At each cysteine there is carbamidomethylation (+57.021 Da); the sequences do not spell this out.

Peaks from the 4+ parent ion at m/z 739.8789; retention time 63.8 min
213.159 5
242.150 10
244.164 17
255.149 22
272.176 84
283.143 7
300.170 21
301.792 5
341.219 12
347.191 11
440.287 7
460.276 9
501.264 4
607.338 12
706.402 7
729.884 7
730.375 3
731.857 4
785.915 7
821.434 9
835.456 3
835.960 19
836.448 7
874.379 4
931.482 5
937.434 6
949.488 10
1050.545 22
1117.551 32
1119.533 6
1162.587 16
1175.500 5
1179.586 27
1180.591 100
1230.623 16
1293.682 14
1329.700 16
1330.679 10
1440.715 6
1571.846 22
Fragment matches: {"y2+": 244.16, "y5+": 501.26, "y9+": 931.48, "y11+": 1117.55, "y12+": 1230.62, "y13+": 1329.70, "y15++": 785.92, "y16++": 835.46, "y14-NH3+": 1440.72, "y23-NH3++": 1162.59, "int. VIQ": 341.22, "int. NIVI": 440.29}
Plausible peptides: {"ISNVDSQGSGDNIVIQVIGETSNKGAEPK": 0.90}
Modified residues: none | Mass error: +2.7 ppm | Backbone bonds with an ion: 8 of 28 | Protein match: Uncharacterized protein (SMACR_01977, A0A8S8ZPR4) | Position in protein: 106-134 | Taxon: Sordaria macrospora | Neutral mass: 2955.486 Da

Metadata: The biological source of the sample is Sordaria macrospora. The peptides come from proteins digested with trypsin.